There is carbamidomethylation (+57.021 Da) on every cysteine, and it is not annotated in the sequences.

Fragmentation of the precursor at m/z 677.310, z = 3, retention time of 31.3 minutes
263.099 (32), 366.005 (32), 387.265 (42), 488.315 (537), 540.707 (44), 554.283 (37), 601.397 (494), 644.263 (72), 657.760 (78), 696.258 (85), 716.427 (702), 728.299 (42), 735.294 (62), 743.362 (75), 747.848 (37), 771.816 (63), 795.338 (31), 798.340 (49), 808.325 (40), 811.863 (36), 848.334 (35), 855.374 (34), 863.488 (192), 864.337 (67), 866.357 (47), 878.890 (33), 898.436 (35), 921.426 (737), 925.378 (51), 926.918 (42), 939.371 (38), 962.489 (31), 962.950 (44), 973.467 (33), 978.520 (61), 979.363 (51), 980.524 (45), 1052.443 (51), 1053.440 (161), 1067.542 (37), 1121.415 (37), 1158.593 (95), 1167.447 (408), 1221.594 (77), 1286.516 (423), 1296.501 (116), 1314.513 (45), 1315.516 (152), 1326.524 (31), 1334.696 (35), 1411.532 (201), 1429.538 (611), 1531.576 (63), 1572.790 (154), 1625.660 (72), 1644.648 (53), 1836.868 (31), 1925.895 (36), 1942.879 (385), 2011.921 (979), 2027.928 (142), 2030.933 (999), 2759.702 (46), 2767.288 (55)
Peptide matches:
* STN[-17.0265]GDTHLGGEDFDITLVR - moderate, 70%
Measured neutral mass: 2028.908 Da
Peak labels: {"y17++": 921.426, "y6": 716.427, "b14": 1429.538, "y4": 488.315, "y5": 601.397, "a13": 1286.516, "b12": 1167.447, "y18": 1942.879, "b14-H2O": 1411.532, "y7": 863.488, "y14": 1572.790, "b13-H2O": 1296.501, "b7": 696.258, "b13++": 657.760, "y11": 1221.594, "b16-H2O": 1625.660, "b15++": 771.816, "y8": 978.520, "b9": 866.357, "b13": 1314.513, "y18-H2O++": 962.950, "y3": 387.265, "y9++": 554.283, "y18-NH3": 1925.895, "b9-H2O": 848.334, "y12": 1334.696, "b17++": 878.890, "internal DF": 263.099}

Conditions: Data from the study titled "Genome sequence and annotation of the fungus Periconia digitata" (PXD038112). The biological material was derived from Periconia digitata. Sample conditions: strain: Y3 (CNCM I-4278); material: mycelium. Digest: trypsin. Instrument of acquisition: timsTOF Pro.